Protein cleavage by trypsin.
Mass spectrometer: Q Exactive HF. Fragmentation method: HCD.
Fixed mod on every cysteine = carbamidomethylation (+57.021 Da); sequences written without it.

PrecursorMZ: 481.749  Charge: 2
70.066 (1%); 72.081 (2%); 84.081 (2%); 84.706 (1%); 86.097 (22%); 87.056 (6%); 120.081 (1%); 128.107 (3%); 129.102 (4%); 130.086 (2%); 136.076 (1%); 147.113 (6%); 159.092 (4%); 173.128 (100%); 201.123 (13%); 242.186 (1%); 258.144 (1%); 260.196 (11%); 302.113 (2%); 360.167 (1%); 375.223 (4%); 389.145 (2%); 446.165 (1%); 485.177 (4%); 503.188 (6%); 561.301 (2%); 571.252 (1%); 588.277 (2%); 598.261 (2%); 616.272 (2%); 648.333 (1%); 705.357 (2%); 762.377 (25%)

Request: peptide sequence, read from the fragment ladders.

The uncharged mass of the precursor at m/z 481.749 (2+) is 961.483 Da.

The y series goes from the C-terminus, and its starting value is water plus a proton (19.018):
y1 147.113: +128.095 = K
y2 260.196: +113.083 = L/I
y3 375.223: +115.027 = D
y4 561.301: +186.078 = W
y5 648.333: +87.032 = S
y6 705.357: +57.024 = G
y7 762.377: +57.020 = G
Intact peptide (MH+) less the final y ion: 200.11 = perhaps L/I + S, or T + V (order unknown)

The b series is read from the N-terminus and starts from a proton (1.007):
b2 201.123: +200.116 = perhaps L/I + S, or T + V (order unknown)
b3 258.144: +57.021 = G
b(n) 588.277: +330.133 = a gap that this step does not resolve
Step from the last b ion to MH+ less water: 356.20 = a gap that this step does not resolve

Sequence with mass gaps: <200.116>GGSWDLK. Any L could be I.

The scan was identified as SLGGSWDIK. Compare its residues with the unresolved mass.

- SL: calculated 200.116, observed 200.116
Peptide mass: 961.487 Da (calculated).

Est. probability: 0.99
Fragment ions:
mz,ion
147.113,y1
260.196,y2
375.223,y3
561.301,y4
648.333,y5
705.357,y6
762.377,y7
201.123,b2
258.144,b3
588.277,b6
129.102,y1-H2O
130.086,y1-NH3
242.186,y2-H2O
173.128,a2
302.113,int(WD)
389.145,int(SWD)
446.165,int(GSWD)
84.081,imm K-NH3
86.097,imm L/I
159.092,imm W